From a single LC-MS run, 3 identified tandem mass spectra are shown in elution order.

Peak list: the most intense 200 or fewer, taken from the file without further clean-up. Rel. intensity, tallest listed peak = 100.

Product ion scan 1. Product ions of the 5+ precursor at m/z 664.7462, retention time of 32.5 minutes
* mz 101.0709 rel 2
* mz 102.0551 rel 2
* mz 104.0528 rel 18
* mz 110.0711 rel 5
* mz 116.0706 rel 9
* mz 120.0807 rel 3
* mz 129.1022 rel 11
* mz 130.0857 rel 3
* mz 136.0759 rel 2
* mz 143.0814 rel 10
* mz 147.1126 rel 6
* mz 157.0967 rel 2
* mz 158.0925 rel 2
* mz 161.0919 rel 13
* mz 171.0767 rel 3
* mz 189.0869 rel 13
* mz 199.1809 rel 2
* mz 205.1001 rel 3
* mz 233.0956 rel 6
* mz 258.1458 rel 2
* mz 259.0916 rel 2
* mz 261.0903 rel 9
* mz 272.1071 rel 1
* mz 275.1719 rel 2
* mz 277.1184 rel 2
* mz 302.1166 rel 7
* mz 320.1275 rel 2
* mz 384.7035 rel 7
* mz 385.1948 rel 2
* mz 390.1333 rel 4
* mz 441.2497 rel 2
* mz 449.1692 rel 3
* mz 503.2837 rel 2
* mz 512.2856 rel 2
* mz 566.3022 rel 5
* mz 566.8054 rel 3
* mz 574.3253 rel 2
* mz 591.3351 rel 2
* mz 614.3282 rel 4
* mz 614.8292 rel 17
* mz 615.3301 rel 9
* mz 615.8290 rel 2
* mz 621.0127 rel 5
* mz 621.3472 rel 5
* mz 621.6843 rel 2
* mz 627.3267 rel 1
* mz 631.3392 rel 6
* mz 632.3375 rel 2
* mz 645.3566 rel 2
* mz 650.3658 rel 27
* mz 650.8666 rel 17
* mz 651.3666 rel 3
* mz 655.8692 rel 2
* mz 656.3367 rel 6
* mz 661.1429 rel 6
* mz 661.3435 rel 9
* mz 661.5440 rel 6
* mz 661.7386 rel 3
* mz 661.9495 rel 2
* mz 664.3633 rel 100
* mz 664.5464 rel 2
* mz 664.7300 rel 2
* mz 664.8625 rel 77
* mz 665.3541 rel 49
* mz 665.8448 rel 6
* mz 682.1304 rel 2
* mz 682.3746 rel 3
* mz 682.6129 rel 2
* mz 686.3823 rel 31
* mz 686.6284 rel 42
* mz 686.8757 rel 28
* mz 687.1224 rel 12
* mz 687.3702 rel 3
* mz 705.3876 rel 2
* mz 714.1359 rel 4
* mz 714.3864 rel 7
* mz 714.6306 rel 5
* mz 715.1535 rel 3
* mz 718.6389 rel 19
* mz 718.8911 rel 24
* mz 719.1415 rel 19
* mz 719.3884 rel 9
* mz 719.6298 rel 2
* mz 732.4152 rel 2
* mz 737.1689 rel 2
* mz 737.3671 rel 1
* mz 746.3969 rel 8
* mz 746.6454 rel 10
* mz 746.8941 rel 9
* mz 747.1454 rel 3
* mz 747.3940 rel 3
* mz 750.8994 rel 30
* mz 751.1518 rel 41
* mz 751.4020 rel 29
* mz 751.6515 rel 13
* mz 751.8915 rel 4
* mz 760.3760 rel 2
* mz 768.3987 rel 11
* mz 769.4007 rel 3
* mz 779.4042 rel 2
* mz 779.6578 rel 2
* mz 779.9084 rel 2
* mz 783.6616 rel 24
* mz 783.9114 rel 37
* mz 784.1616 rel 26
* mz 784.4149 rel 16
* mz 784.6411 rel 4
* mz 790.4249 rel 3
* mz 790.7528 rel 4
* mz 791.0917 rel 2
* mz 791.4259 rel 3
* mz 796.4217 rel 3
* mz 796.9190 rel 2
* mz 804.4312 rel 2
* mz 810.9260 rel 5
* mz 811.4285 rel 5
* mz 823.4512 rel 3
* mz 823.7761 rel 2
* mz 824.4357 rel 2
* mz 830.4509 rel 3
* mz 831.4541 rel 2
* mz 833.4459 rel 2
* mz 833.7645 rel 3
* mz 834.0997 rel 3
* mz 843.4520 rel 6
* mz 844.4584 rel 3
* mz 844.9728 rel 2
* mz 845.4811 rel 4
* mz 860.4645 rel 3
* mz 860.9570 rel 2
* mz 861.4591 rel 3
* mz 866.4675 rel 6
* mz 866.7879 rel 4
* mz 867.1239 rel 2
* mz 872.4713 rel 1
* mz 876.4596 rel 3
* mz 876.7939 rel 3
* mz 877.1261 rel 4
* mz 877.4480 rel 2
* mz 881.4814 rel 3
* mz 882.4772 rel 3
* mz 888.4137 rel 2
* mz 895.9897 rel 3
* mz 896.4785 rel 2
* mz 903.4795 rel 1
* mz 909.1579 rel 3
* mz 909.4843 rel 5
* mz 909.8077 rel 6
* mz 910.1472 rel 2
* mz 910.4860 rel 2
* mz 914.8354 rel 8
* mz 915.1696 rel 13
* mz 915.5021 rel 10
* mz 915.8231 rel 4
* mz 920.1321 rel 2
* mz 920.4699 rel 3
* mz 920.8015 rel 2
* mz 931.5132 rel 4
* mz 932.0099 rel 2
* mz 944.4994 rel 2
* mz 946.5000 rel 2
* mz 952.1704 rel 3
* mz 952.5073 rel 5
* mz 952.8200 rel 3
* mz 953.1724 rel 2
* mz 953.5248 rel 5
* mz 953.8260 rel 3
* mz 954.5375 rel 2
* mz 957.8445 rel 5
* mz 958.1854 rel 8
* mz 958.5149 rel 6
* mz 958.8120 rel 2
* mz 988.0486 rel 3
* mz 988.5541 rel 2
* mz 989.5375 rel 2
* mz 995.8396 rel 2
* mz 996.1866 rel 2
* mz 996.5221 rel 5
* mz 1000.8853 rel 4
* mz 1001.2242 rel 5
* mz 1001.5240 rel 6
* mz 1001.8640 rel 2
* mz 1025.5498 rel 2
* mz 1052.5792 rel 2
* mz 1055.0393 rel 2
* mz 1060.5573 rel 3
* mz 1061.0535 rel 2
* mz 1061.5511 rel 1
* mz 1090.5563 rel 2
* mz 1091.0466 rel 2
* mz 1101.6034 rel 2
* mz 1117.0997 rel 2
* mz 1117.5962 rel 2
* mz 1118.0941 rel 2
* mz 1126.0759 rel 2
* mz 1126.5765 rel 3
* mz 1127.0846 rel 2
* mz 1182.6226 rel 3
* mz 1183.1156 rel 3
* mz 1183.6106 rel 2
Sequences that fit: {"STMEEPTEGLRVELRPVDSGLAALHQEVQK": "90%"}
Modified residues: none
Theoretical neutral mass: 3318.6878 Da
Bonds covered: 14 of 29
Interpreted peaks:
- imm Q, 101.0709
- imm E, 102.0551
- imm M, 104.0528
- imm H, 110.0711
- y1-H2O, 129.1022
- y1-NH3, 130.0857
- y1, 147.1126
- a2, 161.0919
- b2-H2O, 171.0767
- b2, 189.0869
- y2-NH3, 258.1458
- y2, 275.1719
- b3-H2O, 302.1166
- b3, 320.1275
- y6 2+, 384.7035
- y7 2+, 441.2497
- b4, 449.1692
- y4, 503.2837
- y9 2+, 512.2856
- y17 3+, 621.0127
- y17 3+ isotope, 621.3472
- y17 3+ 2nd isotope, 621.6843
- y5, 631.3392
- y5 isotope, 632.3375
- parent-H2O 5+, 661.1429
- parent-NH3 5+, 661.3435
- parent-NH3 5+ isotope, 661.5440
- parent-NH3 5+ 2nd isotope, 661.7386
- y6, 768.3987
- y6 isotope, 769.4007
- y15 2+, 796.4217
- y15 2+ isotope, 796.9190
- y7, 881.4814
- y24 3+, 882.4772
- y25 3+, 914.8354
- y25 3+ isotope, 915.1696
- y25 3+ 2nd isotope, 915.5021
- y26 3+, 957.8445
- y26 3+ isotope, 958.1854
- y26 3+ 2nd isotope, 958.5149

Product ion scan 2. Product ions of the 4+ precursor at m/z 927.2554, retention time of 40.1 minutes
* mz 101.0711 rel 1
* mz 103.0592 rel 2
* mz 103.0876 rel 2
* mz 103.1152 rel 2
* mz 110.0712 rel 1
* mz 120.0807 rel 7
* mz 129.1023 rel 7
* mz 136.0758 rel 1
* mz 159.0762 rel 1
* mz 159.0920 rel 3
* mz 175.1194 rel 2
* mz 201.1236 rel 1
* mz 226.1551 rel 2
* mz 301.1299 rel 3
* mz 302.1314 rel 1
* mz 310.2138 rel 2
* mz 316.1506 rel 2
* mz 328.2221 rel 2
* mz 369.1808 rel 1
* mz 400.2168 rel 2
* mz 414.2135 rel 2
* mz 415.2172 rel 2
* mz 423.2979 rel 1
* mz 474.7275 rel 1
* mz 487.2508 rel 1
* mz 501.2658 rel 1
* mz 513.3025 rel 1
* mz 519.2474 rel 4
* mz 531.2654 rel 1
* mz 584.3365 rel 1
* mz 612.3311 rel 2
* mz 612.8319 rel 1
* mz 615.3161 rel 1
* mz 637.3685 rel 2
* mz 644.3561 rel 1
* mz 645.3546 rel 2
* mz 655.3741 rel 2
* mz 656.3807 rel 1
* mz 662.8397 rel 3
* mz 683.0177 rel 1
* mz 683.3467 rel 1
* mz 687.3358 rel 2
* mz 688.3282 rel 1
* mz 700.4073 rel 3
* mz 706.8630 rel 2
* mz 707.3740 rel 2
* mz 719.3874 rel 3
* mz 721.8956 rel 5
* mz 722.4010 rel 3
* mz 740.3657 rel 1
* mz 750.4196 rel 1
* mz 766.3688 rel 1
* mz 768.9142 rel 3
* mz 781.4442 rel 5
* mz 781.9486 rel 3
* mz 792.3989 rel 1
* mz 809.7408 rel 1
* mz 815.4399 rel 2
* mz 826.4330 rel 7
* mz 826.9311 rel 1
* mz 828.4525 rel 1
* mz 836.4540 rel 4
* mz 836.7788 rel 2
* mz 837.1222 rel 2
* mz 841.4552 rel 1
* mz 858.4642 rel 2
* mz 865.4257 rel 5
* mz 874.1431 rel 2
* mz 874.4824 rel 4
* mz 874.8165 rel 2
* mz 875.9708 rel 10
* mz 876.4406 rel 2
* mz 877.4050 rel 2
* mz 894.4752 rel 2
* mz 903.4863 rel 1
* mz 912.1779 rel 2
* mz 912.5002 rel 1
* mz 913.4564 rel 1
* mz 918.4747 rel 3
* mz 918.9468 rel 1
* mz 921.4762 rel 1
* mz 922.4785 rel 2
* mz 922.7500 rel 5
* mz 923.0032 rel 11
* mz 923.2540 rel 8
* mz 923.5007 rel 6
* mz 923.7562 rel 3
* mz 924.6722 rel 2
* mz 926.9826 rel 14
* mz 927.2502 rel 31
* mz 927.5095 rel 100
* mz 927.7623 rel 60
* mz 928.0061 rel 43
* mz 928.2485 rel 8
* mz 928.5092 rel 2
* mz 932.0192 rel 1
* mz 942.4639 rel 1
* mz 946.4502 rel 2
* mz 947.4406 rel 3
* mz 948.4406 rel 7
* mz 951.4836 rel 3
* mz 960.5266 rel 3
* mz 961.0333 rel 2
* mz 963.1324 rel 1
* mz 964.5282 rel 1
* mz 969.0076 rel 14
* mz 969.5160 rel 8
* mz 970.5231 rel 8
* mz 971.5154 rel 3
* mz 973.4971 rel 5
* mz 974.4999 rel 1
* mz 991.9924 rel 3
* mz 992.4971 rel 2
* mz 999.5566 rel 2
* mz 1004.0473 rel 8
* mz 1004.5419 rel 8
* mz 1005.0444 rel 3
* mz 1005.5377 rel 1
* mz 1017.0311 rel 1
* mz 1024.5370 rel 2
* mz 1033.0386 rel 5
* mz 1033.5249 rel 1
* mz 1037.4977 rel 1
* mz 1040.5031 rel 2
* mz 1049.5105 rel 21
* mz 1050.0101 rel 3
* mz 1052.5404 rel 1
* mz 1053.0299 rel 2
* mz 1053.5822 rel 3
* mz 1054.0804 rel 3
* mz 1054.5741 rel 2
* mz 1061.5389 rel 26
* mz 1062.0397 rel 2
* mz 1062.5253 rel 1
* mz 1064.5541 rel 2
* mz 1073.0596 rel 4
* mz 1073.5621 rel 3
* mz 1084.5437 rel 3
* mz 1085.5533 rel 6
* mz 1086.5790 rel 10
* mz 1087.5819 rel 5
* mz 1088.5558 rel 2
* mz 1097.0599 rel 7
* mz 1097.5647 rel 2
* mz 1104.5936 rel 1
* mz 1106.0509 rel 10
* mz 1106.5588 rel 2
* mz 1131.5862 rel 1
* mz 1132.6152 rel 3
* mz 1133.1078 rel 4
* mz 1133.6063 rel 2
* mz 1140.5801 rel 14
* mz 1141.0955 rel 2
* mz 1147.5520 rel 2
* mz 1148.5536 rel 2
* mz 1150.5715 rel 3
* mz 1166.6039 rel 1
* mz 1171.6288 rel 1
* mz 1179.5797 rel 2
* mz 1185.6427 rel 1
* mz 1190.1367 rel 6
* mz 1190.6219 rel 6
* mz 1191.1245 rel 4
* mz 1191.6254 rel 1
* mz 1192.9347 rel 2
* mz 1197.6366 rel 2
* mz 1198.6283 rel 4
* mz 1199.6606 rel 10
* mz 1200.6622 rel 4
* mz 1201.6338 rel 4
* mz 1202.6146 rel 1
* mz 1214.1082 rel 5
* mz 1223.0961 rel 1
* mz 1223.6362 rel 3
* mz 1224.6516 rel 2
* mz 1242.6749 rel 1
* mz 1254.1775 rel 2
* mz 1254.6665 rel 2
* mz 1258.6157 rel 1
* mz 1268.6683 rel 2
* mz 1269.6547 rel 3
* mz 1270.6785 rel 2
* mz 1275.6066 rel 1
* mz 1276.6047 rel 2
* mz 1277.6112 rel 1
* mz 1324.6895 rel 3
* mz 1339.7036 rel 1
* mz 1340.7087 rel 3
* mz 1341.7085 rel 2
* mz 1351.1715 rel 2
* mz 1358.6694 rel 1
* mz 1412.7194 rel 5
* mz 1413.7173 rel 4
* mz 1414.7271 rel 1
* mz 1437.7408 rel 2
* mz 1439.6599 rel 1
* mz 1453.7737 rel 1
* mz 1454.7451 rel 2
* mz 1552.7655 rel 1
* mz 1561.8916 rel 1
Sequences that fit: {"SVTRTEALDLIKDGTVSGGMIPKIHSAIDALNAGVR": "90%"}
Modified residues: none
Theoretical neutral mass: 3704.9883 Da
Bonds covered: 19 of 35
Interpreted peaks:
- imm H, 110.0712
- y1, 175.1194
- internal TEAL, 415.2172
- b9 2+, 487.2508
- y12 2+, 612.3311
- y12 2+ isotope, 612.8319
- b12-H2O 2+, 655.3741
- y7, 700.4073
- b13 2+, 721.8956
- b13 2+ isotope, 722.4010
- b14 2+, 750.4196
- y15 2+, 781.4442
- y15 2+ isotope, 781.9486
- y8, 815.4399
- b24 3+, 828.4525
- y25 3+, 836.4540
- b8-NH3, 841.4552
- b8, 858.4642
- b25 3+, 874.1431
- b25 3+ isotope, 874.4824
- b25 3+ 2nd isotope, 874.8165
- b18 2+, 922.4785
- parent-H2O 4+, 922.7500
- parent-NH3 4+, 923.0032
- parent-NH3 4+ isotope, 923.2540
- parent-NH3 4+ 2nd isotope, 923.5007
- parent-NH3 4+ 3rd isotope, 923.7562
- parent 4+, 927.2502
- parent 4+ isotope, 927.5095
- parent 4+ 2nd isotope, 927.7623
- parent 4+ 3rd isotope, 928.0061
- y18 2+, 932.0192
- y19 2+, 960.5266
- y19 2+ isotope, 961.0333
- b28 3+, 964.5282
- b9, 973.4971
- b9 isotope, 974.4999
- y10, 999.5566
- y20 2+, 1004.0473
- y20 2+ isotope, 1004.5419
- y20 2+ 2nd isotope, 1005.0444
- y20 2+ 3rd isotope, 1005.5377
- y21 2+, 1053.5822
- y21 2+ isotope, 1054.0804
- y21 2+ 2nd isotope, 1054.5741
- b21-NH3 2+, 1064.5541
- b21 2+, 1073.0596
- b21 2+ isotope, 1073.5621
- b10, 1086.5790
- b10 isotope, 1087.5819
- y23 2+, 1132.6152
- y23 2+ isotope, 1133.1078
- y23 2+ 2nd isotope, 1133.6063
- b23 2+, 1185.6427
- y24 2+, 1190.1367
- b11, 1199.6606
- b11 isotope, 1200.6622
- y12, 1223.6362
- y25 2+, 1254.1775
- y15, 1561.8916
Likely also present: TVQALAALDPDIPVCVAR [z=2] - b2 201.1236, b4 400.2168, b5 513.3025, b6 584.3365, y6 644.3561, y9 969.5160, y10 1084.5437, y11 1197.6366, y12 1268.6683, y13 1339.7036

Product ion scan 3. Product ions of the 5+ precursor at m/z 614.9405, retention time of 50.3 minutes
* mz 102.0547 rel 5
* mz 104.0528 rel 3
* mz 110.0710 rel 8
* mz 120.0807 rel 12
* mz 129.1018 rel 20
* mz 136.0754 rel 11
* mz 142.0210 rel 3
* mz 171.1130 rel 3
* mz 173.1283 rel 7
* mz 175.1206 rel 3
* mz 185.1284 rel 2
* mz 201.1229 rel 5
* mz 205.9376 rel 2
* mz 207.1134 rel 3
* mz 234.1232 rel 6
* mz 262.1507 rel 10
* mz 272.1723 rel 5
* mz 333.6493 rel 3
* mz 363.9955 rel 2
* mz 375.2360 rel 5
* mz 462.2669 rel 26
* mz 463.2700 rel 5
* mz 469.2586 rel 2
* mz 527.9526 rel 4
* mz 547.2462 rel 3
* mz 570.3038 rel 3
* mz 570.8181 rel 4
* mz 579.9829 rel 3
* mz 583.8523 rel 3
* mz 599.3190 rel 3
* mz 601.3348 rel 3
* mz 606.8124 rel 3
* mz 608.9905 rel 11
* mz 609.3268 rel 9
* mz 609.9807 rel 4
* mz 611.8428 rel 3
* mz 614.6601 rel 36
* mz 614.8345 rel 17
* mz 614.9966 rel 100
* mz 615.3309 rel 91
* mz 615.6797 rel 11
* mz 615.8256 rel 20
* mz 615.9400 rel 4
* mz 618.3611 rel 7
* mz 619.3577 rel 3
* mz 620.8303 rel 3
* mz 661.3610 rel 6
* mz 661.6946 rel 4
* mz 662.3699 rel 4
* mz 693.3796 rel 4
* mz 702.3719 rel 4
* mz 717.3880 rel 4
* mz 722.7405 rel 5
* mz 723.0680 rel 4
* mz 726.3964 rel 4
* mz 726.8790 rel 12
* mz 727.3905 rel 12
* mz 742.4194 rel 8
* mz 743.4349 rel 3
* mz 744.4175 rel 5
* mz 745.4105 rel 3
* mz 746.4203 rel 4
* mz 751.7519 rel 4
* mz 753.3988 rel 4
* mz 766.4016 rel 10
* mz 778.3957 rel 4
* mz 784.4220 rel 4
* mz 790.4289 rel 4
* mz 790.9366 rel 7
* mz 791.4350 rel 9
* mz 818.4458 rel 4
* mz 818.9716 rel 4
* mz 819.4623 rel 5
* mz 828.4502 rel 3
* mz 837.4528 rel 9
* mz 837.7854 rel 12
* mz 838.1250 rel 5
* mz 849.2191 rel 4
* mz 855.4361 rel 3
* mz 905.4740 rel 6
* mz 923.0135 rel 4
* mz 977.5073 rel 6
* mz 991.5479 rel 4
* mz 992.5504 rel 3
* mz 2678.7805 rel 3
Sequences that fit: {"FDLRPIPSEIIAEHLLHIASAEGVSLSR": "85%"}
Modified residues: none
Theoretical neutral mass: 3069.6611 Da
Bonds covered: 11 of 27
Interpreted peaks:
- imm E, 102.0547
- imm H, 110.0710
- imm F, 120.0807
- y1, 175.1206
- y2, 262.1507
- y3, 375.2360
- y4, 462.2669
- y4 isotope, 463.2700
- y6-NH3, 601.3348
- y6, 618.3611
- b17 3+, 661.3610
- b17 3+ isotope, 661.6946
- b19 3+, 722.7405
- b6, 742.4194
- b20 3+, 751.7519
- y8, 818.4458
- b23 3+, 837.4528
- b23 3+ isotope, 837.7854
- b23 3+ 2nd isotope, 838.1250
- y9, 905.4740
- b16 2+, 923.0135
- b17 2+, 991.5479

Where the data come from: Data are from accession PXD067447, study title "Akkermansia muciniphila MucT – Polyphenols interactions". Material from Akkermansia muciniphila ATCC BAA-835 was analysed. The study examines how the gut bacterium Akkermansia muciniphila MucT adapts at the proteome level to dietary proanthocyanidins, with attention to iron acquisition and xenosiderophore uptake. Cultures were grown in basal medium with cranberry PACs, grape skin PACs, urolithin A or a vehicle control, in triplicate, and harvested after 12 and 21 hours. Sample details: strain: MucT (ATCC BAA-835); material: cells; medium: basal medium; treatment: vehicle control; time: 12 h. Cleavage enzyme: trypsin. Instrument used: Orbitrap Exploris 480. Fragmentation used: HCD.